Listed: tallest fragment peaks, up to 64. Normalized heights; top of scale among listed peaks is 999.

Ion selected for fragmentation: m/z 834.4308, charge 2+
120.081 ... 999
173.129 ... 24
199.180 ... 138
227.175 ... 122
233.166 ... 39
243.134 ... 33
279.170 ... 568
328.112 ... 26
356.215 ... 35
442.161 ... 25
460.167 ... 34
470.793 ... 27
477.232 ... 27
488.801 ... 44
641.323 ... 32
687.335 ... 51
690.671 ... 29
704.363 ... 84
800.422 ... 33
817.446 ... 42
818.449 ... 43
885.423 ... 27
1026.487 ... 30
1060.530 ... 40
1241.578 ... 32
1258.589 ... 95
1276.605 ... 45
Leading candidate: ILEYANLNEESIFL (confidence 99%)
Modified residues: none; Calculated monoisotopic mass: 1666.8454 Da; Share of listed intensity explained: 88%; Backbone bonds with an ion: 7 of 13; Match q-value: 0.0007; Protein: N-terminal acetyltransferase B complex subunit MDM20 (MDM20, Q12387); Protein's organism: Saccharomyces cerevisiae; Observed mass: 1666.847 Da; Termini: one end was not made by the enzyme; Order not shown by the fragments: Y4-N6, N8-E9, E10-S11, F13-L14
Matched peaks: 279.170: y2, 227.175: b2, 356.215: b3, 704.363: b6, 817.446: b7, 1060.530: b9, 1276.605: b11, 687.335: b6-NH3, 800.422: b7-NH3, 1258.589: b11-H2O, 199.180: a2, 243.134: LE internal, 460.167: NEES internal, 477.232: LEYA internal, 120.081: Imm-F, 818.449: b7 iso1

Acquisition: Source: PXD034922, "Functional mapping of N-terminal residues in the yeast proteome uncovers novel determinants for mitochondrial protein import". The origin of the sample is Saccharomyces cerevisiae. Sample conditions: strain: BY4741; material: cells; genotype: NAT3-protein A tagged; treatment: bait Nat3p (NatB); extract: IgG affinity purification of translating ribosomes (sel-TRAP). Enzymatic digestion was performed using trypsin. Instrument = Q Exactive; fragmentation = HCD.